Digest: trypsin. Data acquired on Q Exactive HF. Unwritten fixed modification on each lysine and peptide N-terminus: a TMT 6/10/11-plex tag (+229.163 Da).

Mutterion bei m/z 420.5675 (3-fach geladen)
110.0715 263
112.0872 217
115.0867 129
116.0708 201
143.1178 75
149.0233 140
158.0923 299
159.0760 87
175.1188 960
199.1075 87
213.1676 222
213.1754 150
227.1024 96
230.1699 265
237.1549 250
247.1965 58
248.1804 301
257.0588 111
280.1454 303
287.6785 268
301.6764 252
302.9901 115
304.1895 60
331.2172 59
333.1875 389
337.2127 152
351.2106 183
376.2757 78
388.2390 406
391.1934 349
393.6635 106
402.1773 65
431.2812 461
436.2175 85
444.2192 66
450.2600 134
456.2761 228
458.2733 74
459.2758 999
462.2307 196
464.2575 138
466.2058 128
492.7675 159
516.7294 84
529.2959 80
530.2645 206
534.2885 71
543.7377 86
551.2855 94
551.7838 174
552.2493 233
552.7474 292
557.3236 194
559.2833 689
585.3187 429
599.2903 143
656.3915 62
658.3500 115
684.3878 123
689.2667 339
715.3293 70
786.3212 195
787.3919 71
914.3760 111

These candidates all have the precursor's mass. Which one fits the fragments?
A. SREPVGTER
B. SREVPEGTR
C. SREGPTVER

Candidate B, SREVPEGTR. Per candidate, the matched b and y ions number 6 for A, 12 for B and 5 for C.

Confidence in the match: 0.99
Ion assignments: 112.0872 immonium R-NH3, 158.0923 y1-NH3+, 175.1188 y1+, 230.1699 whole tag, 237.1549 b2++, 280.1454 y5++, 301.6764 b3++, 333.1875 y3+, 351.2106 b4++, 444.2192 y4-H2O+, 456.2761 b2-NH3+, 462.2307 y4+, 464.2575 b6++, 492.7675 b7++, 534.2885 b8-H2O++, 559.2833 y5+, 585.3187 b3-NH3+, 658.3500 y6+, 684.3878 b4-NH3+, 787.3919 y7+